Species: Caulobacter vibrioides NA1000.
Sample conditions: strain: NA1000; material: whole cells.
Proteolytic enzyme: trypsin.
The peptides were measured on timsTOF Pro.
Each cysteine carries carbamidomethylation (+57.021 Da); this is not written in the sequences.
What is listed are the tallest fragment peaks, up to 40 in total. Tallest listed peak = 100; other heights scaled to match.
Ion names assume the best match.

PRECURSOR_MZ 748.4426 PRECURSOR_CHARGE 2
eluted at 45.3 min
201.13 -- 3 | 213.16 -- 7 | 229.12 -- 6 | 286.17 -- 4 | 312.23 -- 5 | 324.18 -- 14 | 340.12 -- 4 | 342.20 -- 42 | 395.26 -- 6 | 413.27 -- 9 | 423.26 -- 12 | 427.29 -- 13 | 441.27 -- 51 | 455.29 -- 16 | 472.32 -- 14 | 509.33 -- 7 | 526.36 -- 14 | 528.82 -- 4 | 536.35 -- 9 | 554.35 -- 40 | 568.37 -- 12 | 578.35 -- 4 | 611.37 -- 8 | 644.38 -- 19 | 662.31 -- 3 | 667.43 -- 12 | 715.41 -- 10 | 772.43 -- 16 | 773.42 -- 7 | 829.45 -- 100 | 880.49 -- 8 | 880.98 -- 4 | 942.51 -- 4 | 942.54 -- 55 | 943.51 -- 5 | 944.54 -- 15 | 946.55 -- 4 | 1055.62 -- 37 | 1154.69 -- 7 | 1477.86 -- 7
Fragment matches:
mz,ion
201.13,a2
213.16,int(VL)
229.12,b2
312.23,int(VLV)
342.20,b3
413.27,a4
423.26,b4-H2O
441.27,b4
472.32,y4
526.36,a5
554.35,b5
644.38,y6
715.41,y7
772.43,y8
829.45,y9
942.54,y10
1055.62,y11
1154.69,y12
Candidate: EVLVLLGGAGDLALR
Chance of being right: 0.99
PTMs: none; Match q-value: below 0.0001; Source protein: Glucose-6-phosphate 1-dehydrogenase (zwf, A0A0H3C940); Position in protein: 13-27; Precursor neutral mass: 1494.871 Da